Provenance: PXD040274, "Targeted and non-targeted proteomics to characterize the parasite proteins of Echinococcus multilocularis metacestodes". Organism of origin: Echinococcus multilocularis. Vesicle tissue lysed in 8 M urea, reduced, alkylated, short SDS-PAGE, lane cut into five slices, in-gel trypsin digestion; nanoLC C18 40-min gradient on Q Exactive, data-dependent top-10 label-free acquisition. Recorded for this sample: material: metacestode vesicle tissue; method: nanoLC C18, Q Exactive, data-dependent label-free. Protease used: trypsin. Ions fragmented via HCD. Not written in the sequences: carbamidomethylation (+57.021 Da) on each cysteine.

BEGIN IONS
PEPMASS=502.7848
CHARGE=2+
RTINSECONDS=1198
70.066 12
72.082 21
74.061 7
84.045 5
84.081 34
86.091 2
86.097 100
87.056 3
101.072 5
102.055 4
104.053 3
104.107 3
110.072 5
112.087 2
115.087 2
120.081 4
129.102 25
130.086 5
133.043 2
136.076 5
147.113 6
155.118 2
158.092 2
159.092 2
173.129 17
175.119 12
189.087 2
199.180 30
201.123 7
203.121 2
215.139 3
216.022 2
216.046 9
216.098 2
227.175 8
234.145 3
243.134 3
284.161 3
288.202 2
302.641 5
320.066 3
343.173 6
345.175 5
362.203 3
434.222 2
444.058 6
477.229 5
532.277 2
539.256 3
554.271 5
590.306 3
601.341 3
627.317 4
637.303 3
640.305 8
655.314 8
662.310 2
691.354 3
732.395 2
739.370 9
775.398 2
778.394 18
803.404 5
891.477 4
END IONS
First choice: ILSTLDQSK
How sure: almost certain, 99%
PTMs: none; Formula: C43H77N11O16; Error: +0.1 ppm; Share of listed intensity explained: 54%; Backbone bonds with an ion: 7 of 8; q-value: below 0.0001; Species: Echinococcus multilocularis
Fragment annotation: immonium L/I 86.097, immonium K-NH3 84.081, a2 199.180, y1-H2O 129.102, y7 778.394, b2 227.175, immonium T 74.061, y1 147.113, immonium Q-NH3 84.045, y4 477.229, y1-NH3 130.086, y3-NH3 345.175, immonium Q 101.072, y8 891.477, y3 362.203, y6 691.354, y2 234.145
Apparently also in the isolation window: RGEPNTIVTSYNR (3+), giving y1 175.119, b3 343.173, y4 539.256, b5 554.271, y5 640.305, b6 655.314, y6 739.370